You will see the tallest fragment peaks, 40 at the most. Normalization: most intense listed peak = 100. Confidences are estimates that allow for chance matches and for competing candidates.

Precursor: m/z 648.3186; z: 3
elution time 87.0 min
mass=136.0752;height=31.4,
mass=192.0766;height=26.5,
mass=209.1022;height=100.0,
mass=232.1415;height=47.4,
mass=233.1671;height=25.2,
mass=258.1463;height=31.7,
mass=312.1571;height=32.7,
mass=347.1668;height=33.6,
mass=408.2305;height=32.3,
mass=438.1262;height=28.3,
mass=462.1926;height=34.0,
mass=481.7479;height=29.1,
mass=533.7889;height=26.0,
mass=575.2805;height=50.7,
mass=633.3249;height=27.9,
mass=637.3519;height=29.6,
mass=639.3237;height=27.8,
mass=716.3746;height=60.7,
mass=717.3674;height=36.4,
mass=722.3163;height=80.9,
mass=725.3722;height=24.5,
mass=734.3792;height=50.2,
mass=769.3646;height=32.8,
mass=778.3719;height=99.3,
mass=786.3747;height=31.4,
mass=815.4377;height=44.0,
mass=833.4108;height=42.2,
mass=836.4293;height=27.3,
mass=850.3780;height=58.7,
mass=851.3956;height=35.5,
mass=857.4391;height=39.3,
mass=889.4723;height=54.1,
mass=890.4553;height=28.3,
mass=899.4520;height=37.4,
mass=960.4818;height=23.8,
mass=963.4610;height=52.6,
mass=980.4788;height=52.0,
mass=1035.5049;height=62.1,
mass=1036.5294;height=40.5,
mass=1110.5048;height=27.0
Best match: AHPDVLTVM[Oxidation]LQM[Oxidation]LDDGR
Confidence in the match: near certain, 99%
Mods: oxidation on M9 and oxidation on M12 | Elemental formula: C81H135N23O28S2 | Monoisotopic mass: 1941.9288 Da | Precursor mass error: +2.6 ppm | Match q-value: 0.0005 | Precursor neutral mass: 1941.934 Da
Assigned peaks: {"b2": 209.1022, "y6": 722.3163, "b7-H2O": 716.3746, "y7": 850.3780, "y8": 963.4610, "b9": 980.4788, "y5": 575.2805, "b7": 734.3792, "y2": 232.1415, "b8-H2O": 815.4377, "y4": 462.1926, "y3": 347.1668, "PDV internal": 312.1571, "b8-H2O++": 408.2305, "y7-CH4SO": 786.3747, "b9-H2O++": 481.7479, "b6": 633.3249, "y9": 1110.5048}

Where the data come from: Sample details: organism: Saccharomyces cerevisiae. Peptides were generated by digestion with trypsin. For these spectra the fragmentation method was HCD.